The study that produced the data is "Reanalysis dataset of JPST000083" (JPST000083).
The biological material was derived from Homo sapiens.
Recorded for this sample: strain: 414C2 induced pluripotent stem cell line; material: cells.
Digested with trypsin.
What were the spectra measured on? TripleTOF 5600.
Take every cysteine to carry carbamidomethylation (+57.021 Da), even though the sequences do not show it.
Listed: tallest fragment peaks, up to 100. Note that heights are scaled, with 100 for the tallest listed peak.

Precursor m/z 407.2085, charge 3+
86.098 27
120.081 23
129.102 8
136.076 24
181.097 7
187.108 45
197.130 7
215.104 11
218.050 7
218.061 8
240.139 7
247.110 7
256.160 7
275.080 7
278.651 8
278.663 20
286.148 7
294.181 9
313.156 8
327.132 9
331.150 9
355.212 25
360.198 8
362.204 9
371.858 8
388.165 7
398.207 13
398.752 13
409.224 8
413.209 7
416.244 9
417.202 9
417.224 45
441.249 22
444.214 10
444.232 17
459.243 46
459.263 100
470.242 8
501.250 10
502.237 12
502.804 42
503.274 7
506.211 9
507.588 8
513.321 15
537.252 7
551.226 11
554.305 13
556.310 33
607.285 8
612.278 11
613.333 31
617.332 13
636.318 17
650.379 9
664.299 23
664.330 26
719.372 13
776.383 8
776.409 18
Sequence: GCLLYGPPGTGK
Probability correct: 99%
Chemical formula: C54H86N14O16S | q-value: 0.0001 | Protein's organism: Homo sapiens | Stretches of unproven order: G1-C2, G9-K12
Ions assigned: Imm-L/I (86.098) | y1-18 (129.102) | Imm-Y (136.076) | y2-17 (187.108) | b2 (218.061) | y6^2 (278.663) | b3 (331.150) | y4 (362.204) | y5-18 (441.249) | b4 (444.232) | y5 (459.263) | y6 (556.310) | b5 (607.285) | y7 (613.333) | y8 (776.383)